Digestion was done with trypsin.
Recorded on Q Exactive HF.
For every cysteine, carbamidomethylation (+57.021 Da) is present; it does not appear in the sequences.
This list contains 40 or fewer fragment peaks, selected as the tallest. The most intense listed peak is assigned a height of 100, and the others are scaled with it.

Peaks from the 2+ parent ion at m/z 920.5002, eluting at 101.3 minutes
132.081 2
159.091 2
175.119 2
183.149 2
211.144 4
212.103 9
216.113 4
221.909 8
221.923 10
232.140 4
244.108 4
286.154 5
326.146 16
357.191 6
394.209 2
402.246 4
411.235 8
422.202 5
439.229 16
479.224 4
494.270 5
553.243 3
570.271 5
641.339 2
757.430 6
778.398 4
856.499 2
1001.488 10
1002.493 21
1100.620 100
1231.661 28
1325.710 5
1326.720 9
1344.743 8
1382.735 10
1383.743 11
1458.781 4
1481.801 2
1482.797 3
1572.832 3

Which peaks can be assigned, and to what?
  175.119 y1 +R
  232.140 y2 +G
  402.246 y4 +AV
  757.430 y7 +QQV
  856.499 y8 +V
  1100.620 y10 +PF
  1231.661 y11 +M
  1344.743 y12 +L
  1458.781 y13 +N
  1572.832 y14 +N
  778.398 y14-17^2+
  479.224 b5-17
  183.149 IP-28 internal
  211.144 IP internal
  212.103 PN internal
  326.146 PNN internal
  439.229 IPNN internal
  570.271 PNNLM internal

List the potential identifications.
GIPNNLMPFVQQVAVGR
How sure: very high

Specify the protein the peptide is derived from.
UDP-glucose 4-epimerase (KK1_025370, A0A151SD02), residues 240 to 256 (other genes whose proteins hold it: 1).